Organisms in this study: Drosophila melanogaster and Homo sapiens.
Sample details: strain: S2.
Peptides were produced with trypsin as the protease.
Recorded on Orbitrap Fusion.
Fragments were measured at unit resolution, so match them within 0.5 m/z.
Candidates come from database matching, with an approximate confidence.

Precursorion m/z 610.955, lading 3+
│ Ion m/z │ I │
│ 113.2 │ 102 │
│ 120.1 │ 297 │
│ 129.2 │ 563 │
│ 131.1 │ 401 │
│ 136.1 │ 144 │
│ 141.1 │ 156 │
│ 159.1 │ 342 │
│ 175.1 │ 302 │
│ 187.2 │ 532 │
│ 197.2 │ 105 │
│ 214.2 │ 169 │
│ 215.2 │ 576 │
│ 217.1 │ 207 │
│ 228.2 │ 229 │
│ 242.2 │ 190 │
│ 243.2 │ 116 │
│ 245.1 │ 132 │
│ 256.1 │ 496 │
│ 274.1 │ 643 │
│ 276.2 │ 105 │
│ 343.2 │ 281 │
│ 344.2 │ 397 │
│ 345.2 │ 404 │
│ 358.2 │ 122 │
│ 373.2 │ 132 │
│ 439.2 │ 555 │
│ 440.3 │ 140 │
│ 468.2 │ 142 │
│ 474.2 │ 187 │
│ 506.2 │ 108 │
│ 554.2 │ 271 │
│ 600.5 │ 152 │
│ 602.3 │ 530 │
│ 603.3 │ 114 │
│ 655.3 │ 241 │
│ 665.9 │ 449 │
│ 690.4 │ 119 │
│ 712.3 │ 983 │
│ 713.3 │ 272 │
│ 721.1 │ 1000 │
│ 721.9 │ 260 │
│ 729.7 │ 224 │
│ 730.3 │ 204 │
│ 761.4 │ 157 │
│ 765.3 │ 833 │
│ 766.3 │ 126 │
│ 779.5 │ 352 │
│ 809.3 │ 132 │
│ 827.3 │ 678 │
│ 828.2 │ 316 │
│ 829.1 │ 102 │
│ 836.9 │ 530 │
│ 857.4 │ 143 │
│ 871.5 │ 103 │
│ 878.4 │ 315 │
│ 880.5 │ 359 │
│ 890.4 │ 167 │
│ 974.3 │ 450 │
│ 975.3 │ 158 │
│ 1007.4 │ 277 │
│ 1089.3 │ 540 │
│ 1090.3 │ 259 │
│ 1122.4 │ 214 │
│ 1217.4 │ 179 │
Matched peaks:
120.1 → imm. F
131.1 → a2
136.1 → imm. Y
141.1 → b2-H2O
159.1 → b2
175.1 → y1
256.1 → b3-H2O
274.1 → b3
276.2 → y2
373.2 → b4
439.2 → y3
440.3 → y3+i
554.2 → y4
600.5 → y10-H2O^2
655.3 → y5
665.9 → y11^2
712.3 → y6
713.3 → y6+i
730.3 → y12^2
779.5 → y13^2
809.3 → y7-H2O
827.3 → y7
828.2 → y7+i
836.9 → y14^2
857.4 → b8
871.5 → y15-H2O^2
880.5 → y15^2
974.3 → y8
975.3 → y8+i
1089.3 → y9
1090.3 → y9+i
1217.4 → y10
Candidate peptides: {"ASDVQIKDFN(deam)GTDYTR": 0.98}
PTMs: deamidation on N10; Calculated monoisotopic mass: 1829.8432 Da; Taxon: Drosophila melanogaster; Neutral mass: 1829.843 Da